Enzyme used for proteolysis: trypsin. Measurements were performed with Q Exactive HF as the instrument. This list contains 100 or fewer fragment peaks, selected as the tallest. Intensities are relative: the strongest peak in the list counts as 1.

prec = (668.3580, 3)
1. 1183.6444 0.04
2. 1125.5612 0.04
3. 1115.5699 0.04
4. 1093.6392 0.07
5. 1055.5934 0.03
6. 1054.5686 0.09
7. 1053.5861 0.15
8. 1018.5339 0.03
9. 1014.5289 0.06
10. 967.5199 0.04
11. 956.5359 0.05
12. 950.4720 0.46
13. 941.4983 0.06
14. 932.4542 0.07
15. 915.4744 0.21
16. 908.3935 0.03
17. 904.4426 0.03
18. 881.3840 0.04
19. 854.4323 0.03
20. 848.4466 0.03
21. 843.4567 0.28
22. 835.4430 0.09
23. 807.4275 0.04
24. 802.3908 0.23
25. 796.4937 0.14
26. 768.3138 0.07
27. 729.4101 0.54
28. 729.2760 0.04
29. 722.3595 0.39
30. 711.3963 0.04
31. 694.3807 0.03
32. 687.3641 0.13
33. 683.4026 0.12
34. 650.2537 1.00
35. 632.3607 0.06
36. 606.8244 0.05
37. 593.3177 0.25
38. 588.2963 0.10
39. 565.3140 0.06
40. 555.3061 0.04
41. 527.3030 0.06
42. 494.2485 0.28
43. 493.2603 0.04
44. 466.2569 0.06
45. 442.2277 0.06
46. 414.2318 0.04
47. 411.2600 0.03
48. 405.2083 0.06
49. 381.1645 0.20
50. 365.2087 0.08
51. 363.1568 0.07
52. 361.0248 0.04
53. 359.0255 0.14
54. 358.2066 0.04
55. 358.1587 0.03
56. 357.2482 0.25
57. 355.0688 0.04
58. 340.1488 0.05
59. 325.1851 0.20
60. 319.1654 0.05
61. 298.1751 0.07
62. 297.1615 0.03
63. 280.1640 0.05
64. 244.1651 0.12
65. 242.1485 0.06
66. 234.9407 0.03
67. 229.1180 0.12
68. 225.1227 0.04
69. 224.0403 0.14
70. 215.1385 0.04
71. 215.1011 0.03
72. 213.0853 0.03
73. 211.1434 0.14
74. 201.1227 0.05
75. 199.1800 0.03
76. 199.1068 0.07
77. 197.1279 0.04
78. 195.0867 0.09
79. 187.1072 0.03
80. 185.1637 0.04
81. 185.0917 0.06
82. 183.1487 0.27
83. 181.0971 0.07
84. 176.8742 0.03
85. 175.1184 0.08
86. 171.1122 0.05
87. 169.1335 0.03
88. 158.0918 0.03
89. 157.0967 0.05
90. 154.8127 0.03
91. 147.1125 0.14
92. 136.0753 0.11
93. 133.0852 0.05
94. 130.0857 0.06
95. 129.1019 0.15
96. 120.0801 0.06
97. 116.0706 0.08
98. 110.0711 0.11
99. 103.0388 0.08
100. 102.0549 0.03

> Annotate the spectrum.
y_1 147.11 | y_3 357.25 | y_6 632.36 | y_7 729.41 | y_7^2+ 365.21 | y_8 843.46 | y_9 956.54 | y_10 1053.59 | y_10^2+ 527.30 | b_2 195.09 | b_3 381.16 | b_4 494.25 | b_5 593.32 | b_5^2+ 297.16 | b_6 722.36 | b_7 835.44 | b_8 950.47 | y_1-H2O 129.10 | y_1-NH3 130.09 | y_7-H2O 711.40 | b_3-H2O 363.16 | b_8-H2O 932.45 | a_4 466.26 | internal-PLN 325.19 | internal-EID-H2O 340.15 | internal-EID 358.16 | E immonium 102.05 | H immonium 110.07

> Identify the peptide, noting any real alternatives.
{"HGWIVEIDPLNPSSTPIK": "confident, 99%"}

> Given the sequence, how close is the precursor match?
Since the calculated m/z is 668.3581, the error works out to -0.1 ppm.

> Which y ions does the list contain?
y1, y3, y6, y7, y8, y9 and y10.

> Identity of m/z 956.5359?
m/z 956.5359 is labelled y_9, which refers to the last 9 residues (LNPSSTPIK), charge 1+.

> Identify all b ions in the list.
b2, b3, b4, b5, b6, b7 and b8.